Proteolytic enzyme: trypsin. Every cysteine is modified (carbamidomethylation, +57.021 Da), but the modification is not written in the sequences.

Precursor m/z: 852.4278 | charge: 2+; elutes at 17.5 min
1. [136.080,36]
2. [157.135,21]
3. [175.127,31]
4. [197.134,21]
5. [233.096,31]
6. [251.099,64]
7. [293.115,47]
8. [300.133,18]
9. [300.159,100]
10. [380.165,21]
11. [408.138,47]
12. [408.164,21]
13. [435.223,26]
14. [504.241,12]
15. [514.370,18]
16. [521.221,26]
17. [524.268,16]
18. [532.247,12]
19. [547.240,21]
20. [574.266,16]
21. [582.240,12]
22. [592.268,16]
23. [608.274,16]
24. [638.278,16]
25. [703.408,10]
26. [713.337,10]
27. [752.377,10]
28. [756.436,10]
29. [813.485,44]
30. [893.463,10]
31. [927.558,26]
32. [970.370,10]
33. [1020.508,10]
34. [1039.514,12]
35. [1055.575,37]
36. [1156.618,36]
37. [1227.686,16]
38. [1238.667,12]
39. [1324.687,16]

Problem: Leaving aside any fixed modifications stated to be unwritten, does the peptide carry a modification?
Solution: No, there is none to report.

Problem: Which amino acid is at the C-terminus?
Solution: The residue is arginine (R).

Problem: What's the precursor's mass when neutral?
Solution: Multiplying (m/z − 1.00728) by 2 gives a neutral mass of 1702.841 Da.

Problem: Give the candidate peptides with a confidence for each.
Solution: YDTPATQNGQNLIIR [99%]

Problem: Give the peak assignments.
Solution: 136.080 a1 | 251.099 a2 | 514.370 y4 | 756.436 y6 | 813.485 y7 | 927.558 y8 | 1055.575 y9 | 1156.618 y10 | 1227.686 y11 | 1324.687 y12

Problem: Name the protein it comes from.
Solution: Outer membrane protein (HPATCC43504_00628, A0AAD1G3P7, Helicobacter pylori), residues 309 to 323 (not unique: other genes encoding it, 19).

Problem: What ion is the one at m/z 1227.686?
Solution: m/z 1227.686 is identified as y11, representing the last 11 residues (ATQNGQNLIIR), charge 1+.

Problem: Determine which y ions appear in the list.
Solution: y4, y6, y7, y8, y9, y10, y11 and y12.